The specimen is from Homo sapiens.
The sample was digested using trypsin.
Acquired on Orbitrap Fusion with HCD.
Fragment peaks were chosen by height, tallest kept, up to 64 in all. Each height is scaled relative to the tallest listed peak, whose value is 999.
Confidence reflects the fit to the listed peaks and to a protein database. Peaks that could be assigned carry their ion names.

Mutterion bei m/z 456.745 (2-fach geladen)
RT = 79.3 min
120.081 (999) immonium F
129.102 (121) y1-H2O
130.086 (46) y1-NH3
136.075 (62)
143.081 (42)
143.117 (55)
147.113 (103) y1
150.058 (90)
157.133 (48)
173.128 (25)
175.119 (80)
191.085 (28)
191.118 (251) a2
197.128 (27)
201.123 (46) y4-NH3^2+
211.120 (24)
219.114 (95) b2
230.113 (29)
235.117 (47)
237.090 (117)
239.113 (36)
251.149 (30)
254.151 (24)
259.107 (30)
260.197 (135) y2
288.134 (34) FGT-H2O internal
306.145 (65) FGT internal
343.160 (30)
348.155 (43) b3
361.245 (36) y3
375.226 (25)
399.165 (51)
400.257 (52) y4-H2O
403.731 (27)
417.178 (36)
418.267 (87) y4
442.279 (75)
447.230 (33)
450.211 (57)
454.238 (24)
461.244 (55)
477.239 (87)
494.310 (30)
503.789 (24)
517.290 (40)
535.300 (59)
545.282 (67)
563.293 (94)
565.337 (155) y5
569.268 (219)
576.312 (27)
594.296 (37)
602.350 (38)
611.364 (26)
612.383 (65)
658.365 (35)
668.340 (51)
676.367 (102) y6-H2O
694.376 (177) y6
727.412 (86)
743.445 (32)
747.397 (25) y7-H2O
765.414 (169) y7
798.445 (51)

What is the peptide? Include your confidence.
FAEFGTLK (almost certain)